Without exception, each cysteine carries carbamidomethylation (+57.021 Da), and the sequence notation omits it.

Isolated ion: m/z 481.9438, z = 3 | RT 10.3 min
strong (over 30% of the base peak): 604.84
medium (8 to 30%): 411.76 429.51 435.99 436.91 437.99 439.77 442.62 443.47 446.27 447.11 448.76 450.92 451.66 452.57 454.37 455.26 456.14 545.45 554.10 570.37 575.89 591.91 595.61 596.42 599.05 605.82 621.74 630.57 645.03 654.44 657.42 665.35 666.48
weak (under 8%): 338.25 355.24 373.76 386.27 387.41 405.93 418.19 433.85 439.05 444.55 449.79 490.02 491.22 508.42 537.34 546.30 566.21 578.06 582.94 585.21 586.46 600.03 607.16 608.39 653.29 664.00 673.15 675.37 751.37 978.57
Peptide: VK[+8.0142]TESSEALK[+8.0142]AEK[+8.0142]
Assignment confidence: almost certain
Modified residues: a heavy SILAC label on K2, a heavy SILAC label on K10 and a heavy SILAC label on K13
Molecular formula: C42[13C]18H106N10[15N]6O23
Calculated monoisotopic mass: 1442.8043 Da
Precursor mass error: +3.7 ppm
Protein: Microtubule-associated protein 1A (MAP1A, P78559)
Location: 380-392
Neutral mass: 1442.810 Da
Order not shown by the fragments: T3-E4, S6-E7, A8-K10, A11-K13
Fragment annotation:
355.24 y3 +AEK[+8.0142]
675.37 y6 +ALK[+8.0142]
446.27 y8++ +SE
978.57 y9 +S
490.02 y9++
604.84 y11++ +TE
673.15 y12++ +K[+8.0142]
586.46 y5-H2O
751.37 b7-H2O
411.76 b8-H2O++
545.45 b10++ or y10-H2O++

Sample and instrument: Sample origin: Homo sapiens. The study identifies interaction partners of the retromer-associated sorting nexin SNX3 in human cells to understand how SNX3-retromer sorts the Wnt chaperone Wntless. GFP, GFP-SNX3 and GFP-SNX12 expressing RPE-1 cells were SILAC-labelled, immunoisolated with GFP traps, pooled and analysed together in one multiplexed LC-MS/MS dataset. Protein cleavage by trypsin. Peptides were fragmented with CID and the spectra were recorded on LTQ Orbitrap Velos. Low-resolution MS/MS; allow 0.5 m/z on fragment masses.